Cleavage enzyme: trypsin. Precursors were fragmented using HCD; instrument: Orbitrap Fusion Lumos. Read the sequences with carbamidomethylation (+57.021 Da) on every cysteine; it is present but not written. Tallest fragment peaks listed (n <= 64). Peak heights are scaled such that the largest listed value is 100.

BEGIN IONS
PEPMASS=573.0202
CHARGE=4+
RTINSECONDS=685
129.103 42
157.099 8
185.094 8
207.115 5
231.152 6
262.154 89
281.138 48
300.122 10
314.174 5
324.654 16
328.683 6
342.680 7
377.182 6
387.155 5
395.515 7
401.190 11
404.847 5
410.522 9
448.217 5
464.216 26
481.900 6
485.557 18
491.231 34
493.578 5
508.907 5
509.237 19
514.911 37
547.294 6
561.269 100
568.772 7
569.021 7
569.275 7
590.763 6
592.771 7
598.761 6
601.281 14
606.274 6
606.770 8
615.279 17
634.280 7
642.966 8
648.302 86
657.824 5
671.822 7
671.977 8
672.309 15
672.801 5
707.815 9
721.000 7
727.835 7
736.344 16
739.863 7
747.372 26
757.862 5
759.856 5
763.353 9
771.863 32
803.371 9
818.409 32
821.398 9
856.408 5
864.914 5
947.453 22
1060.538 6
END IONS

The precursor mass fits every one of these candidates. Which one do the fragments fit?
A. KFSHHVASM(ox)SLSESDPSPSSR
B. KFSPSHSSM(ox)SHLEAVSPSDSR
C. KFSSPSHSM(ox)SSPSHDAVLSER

Answer: B
A count of matched b and y ions gives 5 for A, 28 for B and 5 for C.

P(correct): 99%
Peak annotations: 561.269: y5, 262.154: y2, 648.302: y6, 281.138: y5 2+, 514.911: b14 3+, 491.231: b13 3+, 771.863: b14 2+, 818.409: y8, 464.216: y4, 747.372: y7, 947.453: y9, 615.279: b11 2+, 736.344: b13 2+, 324.654: y6 2+, 672.309: y19 3+ isotope, 300.122: internal-PSD, 803.371: y15 2+, 763.353: b14-NH3 2+, 410.522: b11 3+, 821.398: b15 2+, 606.770: b11-NH3 2+, 642.966: y18 3+, 671.977: y19 3+, 185.094: internal-SP, 157.099: internal-SP-CO, 727.835: b13-NH3 2+, 569.021: precursor-NH3 4+ isotope, 569.275: precursor-NH3 4+ 2nd isotope, 671.822: b12 2+, 568.772: precursor-NH3 4+, 342.680: b6 2+, 721.000: y20 3+, 606.274: b11-H2O 2+, 377.182: y3, 547.294: b5, 1060.538: y10, 856.408: b16-NH3 2+, 448.217: b12 3+, 387.155: internal-SPSD, 864.914: b16 2+, 314.174: internal-LEA, 759.856: y14 2+